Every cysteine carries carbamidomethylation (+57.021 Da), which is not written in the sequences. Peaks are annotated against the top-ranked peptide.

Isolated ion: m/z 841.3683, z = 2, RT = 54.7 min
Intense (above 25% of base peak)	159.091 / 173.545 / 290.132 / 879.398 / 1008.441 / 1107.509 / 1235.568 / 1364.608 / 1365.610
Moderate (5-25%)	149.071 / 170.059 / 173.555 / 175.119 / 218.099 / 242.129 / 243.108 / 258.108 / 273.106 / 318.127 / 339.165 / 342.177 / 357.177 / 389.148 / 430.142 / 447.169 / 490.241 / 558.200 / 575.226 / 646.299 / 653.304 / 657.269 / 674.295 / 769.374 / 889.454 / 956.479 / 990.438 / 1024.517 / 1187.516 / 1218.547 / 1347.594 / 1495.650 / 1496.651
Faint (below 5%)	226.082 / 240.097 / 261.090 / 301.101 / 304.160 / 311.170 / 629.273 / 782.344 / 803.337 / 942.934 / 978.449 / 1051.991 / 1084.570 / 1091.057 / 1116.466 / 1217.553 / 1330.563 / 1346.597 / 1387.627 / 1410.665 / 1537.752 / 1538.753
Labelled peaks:
y1 +R 175.119
y2 +E 304.160
y3 +W 490.241
y4 +Y 653.304
y5 +E 782.344
y6 +P 879.398
y7 +E 1008.441
y8 +V 1107.509
y9 +Q 1235.568
y10 +E 1364.608
y11 +M 1495.650
b2 +WM 318.127
b3 +E 447.169
b4 +Q 575.226
b5 +V 674.295
b6 +E 803.337
y7-H2O 990.438
y9-H2O 1217.553
y9-NH3 1218.547
y10-H2O 1346.597
y10-NH3 1347.594
b4-NH3 558.200
b5-NH3 657.269
a2 290.132
a5 646.299
int(EQ-H2O) 240.097
int(EQ) 258.108
int(ME) 261.090
int(EQV-H2O) 339.165
int(EQV) 357.177
int(MEQ) 389.148
W immonium 159.091
y10 isotope 1365.610
y11 isotope 1496.651
Potential peptides:
1. WMEQVEPEYWER | 0.99
PTMs: none; Formula: C77H104N18O23S; Theoretical neutral mass: 1680.7242 Da; Mass error: -1.3 ppm; Neutral mass: 1680.722 Da

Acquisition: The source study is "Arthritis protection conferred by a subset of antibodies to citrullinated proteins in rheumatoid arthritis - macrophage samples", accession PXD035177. The sample analysed here came from Mus musculus. Recorded for this sample: material: macrophage protein extract; treatment: LPS stimulation overnight; dose: 500 ng/ml LPS; extract: immunoprecipitation with biotinylated monoclonal antibody. Proteins were subjected to digestion with trypsin. MS instrument: Orbitrap Fusion Lumos | fragmentation: HCD.